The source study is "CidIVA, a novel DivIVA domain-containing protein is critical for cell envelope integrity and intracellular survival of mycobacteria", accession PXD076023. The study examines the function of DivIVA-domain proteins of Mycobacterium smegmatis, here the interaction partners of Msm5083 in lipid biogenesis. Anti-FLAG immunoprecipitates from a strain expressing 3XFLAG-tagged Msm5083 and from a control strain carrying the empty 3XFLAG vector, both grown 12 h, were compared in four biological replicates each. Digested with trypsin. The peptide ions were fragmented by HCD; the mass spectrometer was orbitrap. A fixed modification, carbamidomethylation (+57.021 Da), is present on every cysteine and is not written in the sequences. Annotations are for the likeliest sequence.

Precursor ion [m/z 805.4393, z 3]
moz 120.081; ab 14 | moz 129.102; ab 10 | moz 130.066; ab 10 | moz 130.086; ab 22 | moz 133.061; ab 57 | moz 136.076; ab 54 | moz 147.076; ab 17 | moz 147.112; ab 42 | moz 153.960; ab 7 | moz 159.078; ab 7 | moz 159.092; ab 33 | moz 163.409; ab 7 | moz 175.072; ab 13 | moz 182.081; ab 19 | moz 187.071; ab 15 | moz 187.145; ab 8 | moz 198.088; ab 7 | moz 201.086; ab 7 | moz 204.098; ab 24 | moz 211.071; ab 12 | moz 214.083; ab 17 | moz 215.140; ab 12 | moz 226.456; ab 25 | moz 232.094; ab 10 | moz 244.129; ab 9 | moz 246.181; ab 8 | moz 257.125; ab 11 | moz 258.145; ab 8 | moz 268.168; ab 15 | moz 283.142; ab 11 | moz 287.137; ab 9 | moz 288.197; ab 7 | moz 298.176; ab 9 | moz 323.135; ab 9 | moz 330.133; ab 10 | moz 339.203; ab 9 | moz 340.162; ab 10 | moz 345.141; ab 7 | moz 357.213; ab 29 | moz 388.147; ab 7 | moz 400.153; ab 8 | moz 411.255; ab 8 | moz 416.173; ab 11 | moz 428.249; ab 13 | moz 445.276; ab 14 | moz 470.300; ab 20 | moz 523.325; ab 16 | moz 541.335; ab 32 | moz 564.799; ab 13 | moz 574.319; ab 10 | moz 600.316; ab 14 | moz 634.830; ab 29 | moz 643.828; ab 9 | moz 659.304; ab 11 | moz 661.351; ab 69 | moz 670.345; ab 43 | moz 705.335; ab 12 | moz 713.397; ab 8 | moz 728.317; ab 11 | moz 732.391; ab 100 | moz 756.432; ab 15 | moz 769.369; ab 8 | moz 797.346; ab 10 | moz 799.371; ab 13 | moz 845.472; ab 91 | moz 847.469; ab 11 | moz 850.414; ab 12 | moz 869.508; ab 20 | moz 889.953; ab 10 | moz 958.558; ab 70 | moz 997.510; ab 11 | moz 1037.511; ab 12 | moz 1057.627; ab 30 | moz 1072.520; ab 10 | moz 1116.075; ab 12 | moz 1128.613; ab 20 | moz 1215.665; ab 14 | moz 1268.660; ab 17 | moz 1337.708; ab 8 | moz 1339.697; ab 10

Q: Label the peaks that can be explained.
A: 147.112 (y1 +K), 246.181 (y2 +V), 445.276 (y4 +QA), 574.319 (y5 +E), 661.351 (y6 +S), 732.391 (y7 +A), 845.472 (y8 +L), 958.558 (y9 +L), 1057.627 (y10 +V), 215.140 (b2 +LT), 357.213 (b4 +AA), 470.300 (b5 +L), 541.335 (b6 +A), 756.432 (b8 +SQ), 869.508 (b9 +I), 129.102 (y1-H2O), 130.086 (y1-NH3), 428.249 (y4-NH3), 268.168 (b3-H2O), 339.203 (b4-H2O), 523.325 (b6-H2O), 1268.660 (b14-H2O), 1339.697 (b15-H2O), 187.145 (a2), 159.078 (AS internal), 244.129 (TAA internal), 258.145 (SAV internal), 287.137 (ASQ internal), 345.141 (SEQ internal)

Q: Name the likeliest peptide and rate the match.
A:
1. LTAALASQISDGASAVLLASEQAVK	very high, 99%

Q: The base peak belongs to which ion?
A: Assignment for m/z 732.391: y7, i.e. the last 7 residues (ASEQAVK), charge 1+.

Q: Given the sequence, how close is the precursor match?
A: theoretical_mz=805.4427; error=-4.3 ppm.

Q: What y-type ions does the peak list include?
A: y1, y2, y4, y5, y6, y7, y8, y9 and y10.

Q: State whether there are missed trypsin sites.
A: Zero missed sites.